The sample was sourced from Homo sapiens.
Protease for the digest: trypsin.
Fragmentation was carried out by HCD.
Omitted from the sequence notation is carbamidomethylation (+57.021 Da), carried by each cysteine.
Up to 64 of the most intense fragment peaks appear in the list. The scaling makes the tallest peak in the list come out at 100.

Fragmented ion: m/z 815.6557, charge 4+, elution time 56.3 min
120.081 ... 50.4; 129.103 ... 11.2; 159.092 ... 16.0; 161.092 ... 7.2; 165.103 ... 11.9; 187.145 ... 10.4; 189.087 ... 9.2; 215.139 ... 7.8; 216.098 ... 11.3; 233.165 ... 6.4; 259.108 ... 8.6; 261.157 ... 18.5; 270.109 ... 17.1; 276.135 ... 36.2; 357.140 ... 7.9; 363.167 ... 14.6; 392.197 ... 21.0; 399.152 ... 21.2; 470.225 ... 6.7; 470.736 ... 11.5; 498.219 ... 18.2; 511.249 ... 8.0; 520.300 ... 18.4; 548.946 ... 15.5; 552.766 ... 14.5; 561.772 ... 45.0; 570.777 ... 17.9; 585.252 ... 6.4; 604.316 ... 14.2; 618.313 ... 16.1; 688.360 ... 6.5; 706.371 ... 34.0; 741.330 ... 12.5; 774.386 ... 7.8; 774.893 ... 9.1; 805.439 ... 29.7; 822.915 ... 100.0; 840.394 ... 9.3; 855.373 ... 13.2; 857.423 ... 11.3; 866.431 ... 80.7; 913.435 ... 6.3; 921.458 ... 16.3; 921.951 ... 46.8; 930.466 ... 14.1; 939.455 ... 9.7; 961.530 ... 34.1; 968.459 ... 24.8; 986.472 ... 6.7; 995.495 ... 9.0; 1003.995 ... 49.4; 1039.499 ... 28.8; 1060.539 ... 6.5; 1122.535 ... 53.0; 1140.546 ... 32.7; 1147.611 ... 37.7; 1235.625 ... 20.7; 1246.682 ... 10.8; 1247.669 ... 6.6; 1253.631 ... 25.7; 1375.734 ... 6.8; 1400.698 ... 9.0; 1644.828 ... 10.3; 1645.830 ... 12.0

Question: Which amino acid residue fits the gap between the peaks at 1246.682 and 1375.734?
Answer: Gap of 129.052 observed, consistent with residue mass 129.043 for glutamate (E).

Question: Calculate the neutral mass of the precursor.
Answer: 3258.594 Da, found by subtracting 1.00728 from the m/z and multiplying the difference by 4.

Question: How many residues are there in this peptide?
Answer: Residue count: 29.

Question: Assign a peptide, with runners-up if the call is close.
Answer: TSQTWHGGIATIFQSPGDEVWGVVWKMNK (confidence 0.99)

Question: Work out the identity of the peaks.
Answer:
120.081 → F immonium
129.103 → y1-H2O
159.092 → W immonium
161.092 → a2
187.145 → int. TI-CO
189.087 → b2
215.139 → int. TI
216.098 → int. SQ
261.157 → y2
270.109 → int. PGD
276.135 → int. FQ
357.140 → int. SPGD
363.167 → int. FQS
392.197 → y3
399.152 → int. PGDE
498.219 → int. PGDEV
511.249 → b10-H2O++
548.946 → y14+++
561.772 → b11-H2O++
570.777 → b11++
618.313 → b12-H2O++
688.360 → y11++
706.371 → y5
741.330 → b6
774.386 → y13++
774.893 → y13++ 13C
805.439 → y6
822.915 → y14++
855.373 → b8
857.423 → y15-H2O++
866.431 → y15++
921.458 → y16-H2O++
921.951 → y16-NH3++
930.466 → y16++
961.530 → y8
968.459 → b9
1003.995 → y17++
1039.499 → b10
1060.539 → y18++
1122.535 → b11-H2O
1140.546 → b11
1147.611 → y9
1235.625 → b12-H2O
1246.682 → y10
1253.631 → b12
1375.734 → y11
1400.698 → b13
1644.828 → y14
1645.830 → y14 13C